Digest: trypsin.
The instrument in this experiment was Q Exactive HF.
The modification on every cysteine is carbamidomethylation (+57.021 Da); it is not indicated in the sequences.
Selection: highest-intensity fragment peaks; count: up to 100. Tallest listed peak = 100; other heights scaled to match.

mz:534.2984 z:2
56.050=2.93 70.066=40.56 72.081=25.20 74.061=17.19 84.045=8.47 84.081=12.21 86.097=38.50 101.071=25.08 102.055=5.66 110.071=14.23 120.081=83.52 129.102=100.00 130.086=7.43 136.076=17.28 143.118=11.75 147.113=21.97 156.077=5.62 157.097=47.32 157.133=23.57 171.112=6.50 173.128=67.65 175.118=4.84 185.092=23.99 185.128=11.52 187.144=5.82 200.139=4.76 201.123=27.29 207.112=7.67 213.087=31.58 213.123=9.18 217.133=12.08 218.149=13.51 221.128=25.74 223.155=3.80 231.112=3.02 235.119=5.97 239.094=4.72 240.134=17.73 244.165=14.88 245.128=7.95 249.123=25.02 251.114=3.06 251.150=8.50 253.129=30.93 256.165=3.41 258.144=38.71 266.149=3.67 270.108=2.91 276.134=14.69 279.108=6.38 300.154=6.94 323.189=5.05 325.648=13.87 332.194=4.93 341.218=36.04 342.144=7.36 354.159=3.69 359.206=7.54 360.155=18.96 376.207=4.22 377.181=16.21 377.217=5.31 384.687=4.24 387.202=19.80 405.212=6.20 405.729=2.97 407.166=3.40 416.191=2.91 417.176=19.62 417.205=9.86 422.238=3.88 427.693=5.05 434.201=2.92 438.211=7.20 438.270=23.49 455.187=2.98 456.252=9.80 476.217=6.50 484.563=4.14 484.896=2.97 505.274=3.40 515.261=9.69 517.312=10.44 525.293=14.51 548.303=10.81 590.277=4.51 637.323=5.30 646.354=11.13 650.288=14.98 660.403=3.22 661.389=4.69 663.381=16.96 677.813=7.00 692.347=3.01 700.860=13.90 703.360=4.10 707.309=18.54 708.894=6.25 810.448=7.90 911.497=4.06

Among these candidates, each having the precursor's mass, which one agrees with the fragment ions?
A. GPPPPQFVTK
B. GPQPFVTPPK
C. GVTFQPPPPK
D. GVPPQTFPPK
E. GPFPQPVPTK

C; GVTFQPPPPK. b and y ions matched: 1 for A, 3 for B, 13 for C, 7 for D and 1 for E.

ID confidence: almost certain
Peaks accounted for: y1 = 147.113; y2 = 244.165; y3 = 341.218; y4 = 438.270; y6 = 663.381; y6(2+) = 332.194; y7 = 810.448; y7(2+) = 405.729; y8 = 911.497; y8(2+) = 456.252; b2 = 157.097; b3 = 258.144; b4 = 405.212; y1-17 = 130.086; y6-17 = 646.354; b3-18 = 240.134; b4-18 = 387.202; b5-18 = 515.261; a2 = 129.102; a4 = 377.217; parent-18(2+) = 525.293; internal VT-28 = 173.128; internal VT = 201.123; internal TF-28 = 221.128; internal TF-18 = 231.112; internal TF = 249.123; internal FQ = 276.134; internal TFQ = 377.181; P immonium = 70.066; V immonium = 72.081; T immonium = 74.061; Q-17 immonium = 84.045; K-17 immonium = 84.081; Q immonium = 101.071; F immonium = 120.081